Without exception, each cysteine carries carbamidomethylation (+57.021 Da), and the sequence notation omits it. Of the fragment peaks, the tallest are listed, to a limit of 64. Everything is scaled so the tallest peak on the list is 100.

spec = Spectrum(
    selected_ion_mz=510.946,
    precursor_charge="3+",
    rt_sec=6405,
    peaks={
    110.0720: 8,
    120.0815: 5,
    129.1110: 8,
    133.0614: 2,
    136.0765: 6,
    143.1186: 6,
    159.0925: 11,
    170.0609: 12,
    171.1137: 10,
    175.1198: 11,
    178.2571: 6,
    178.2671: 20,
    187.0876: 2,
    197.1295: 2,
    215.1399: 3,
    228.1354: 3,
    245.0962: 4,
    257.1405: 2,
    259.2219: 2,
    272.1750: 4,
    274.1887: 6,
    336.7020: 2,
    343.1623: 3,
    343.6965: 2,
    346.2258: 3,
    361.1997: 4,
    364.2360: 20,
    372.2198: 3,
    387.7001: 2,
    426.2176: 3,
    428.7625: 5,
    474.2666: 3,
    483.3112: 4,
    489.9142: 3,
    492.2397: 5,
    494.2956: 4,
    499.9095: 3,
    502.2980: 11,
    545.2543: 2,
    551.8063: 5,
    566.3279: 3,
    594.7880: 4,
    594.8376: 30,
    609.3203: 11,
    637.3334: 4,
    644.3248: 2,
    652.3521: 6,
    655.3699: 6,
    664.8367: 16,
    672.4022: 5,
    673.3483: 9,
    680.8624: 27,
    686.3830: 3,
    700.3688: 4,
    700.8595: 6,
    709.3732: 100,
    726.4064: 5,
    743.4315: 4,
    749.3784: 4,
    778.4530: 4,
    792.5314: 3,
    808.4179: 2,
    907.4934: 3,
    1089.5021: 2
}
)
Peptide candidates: {"LGGDGQFIAPFRPR": "near certain, 99%"}
Calculated mass: 1529.8103 Da
Share of listed intensity explained: 54%
Bonds covered: 11 of 13
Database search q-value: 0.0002
From protein: Probable metallo-oxidoreductase protein (RHE_CH01496, Q2KA37)
Protein positions: 176-189
Observed mass: 1529.816 Da
Labelled peaks: {"F immonium": 120.08, "a2": 143.12, "b2": 171.11, "y1": 175.12, "b3": 228.14, "y2": 272.18, "y5(2+)": 336.70, "b4": 343.16, "y6(2+)": 372.22, "y7(2+)": 428.76, "y8(2+)": 502.30, "y9(2+)": 566.33, "y10(2+)": 594.84, "y11(2+)": 652.35, "y5-NH3": 655.37, "y5": 672.40, "y12(2+)": 680.86, "y13-H2O(2+)": 700.37, "y13-NH3(2+)": 700.86, "y13(2+)": 709.37, "y6-NH3": 726.41, "y6": 743.43}

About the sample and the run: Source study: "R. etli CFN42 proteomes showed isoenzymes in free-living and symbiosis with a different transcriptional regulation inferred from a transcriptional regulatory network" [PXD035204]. The analysed material came from Rhizobium etli CFN 42. Experimental condition: strain: CFN42; material: bacteroids from root nodules; setting: symbiosis with Phaseolus vulgaris; time: 18 days post-inoculation. For digestion, trypsin was used. The mass spectrometer used was LTQ, with HCD as the fragmentation method.